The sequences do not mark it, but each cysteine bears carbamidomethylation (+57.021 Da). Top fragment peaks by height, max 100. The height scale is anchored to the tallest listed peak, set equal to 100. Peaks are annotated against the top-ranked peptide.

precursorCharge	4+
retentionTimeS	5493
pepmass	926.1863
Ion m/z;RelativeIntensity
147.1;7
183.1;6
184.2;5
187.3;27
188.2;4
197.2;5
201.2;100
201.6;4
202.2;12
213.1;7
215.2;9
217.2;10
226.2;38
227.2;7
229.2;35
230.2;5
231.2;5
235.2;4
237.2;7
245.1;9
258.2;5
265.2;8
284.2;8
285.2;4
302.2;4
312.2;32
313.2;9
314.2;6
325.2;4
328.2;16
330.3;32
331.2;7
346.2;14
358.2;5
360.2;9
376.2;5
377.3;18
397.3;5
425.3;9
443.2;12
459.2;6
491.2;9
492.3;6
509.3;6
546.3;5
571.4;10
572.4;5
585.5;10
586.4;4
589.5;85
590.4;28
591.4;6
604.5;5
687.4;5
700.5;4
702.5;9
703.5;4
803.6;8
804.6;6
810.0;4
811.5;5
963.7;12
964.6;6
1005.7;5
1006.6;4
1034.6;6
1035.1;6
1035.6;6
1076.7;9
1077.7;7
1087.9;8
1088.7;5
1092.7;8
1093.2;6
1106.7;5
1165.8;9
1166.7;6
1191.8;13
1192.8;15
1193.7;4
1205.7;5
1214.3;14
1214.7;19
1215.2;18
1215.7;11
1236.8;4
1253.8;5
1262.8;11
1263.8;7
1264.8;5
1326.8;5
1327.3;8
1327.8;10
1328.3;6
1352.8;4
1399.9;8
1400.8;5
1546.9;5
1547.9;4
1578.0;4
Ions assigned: 201.2 = a2, 589.5 = y5, 229.2 = b2, 312.2 = b3-H2O, 330.3 = b3, 590.4 = y5 iso1, 377.3 = y3, 1214.3 = y21++, 1191.8 = y10, 443.2 = b4, 963.7 = y8, 1262.8 = y11, 571.4 = y5-H2O, 1076.7 = y9, 360.2 = y3-NH3, 1165.8 = y20++, 702.5 = y6, 425.3 = b4-H2O, 803.6 = y7, 1399.9 = y12, 1263.8 = y11 iso1, 1077.7 = y9 iso1, 147.1 = y1, 964.6 = y8 iso1, 1034.6 = y18++, 1326.8 = y23++, 687.4 = b6, 1400.8 = y12 iso1, 1546.9 = y13, 258.2 = y2-H2O, 703.5 = y6 iso1, 1547.9 = y13 iso1, 700.5 = y12++
Sequence: DLTLDETYVPKPFDGESFTFHADICTLPDTEK (prob. 0.99)
Molecular formula: C166H245N37O57S
Calculated monoisotopic mass: 3700.7131 Da
Error: +0.8 ppm
Backbone bonds with an ion: 19 of 31
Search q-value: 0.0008
Precursor neutral mass: 3700.716 Da
Cleavage: one end was not made by the enzyme
Residues whose order the peaks leave open: D1-L2, D5-E6, T7-V9, P10-K11, F13-D14, G15-T19, P28-D29, T30-E31

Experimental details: Protease: trypsin. Precursor fragmentation: HCD. The fragment scans are low resolution (about ±0.5 m/z).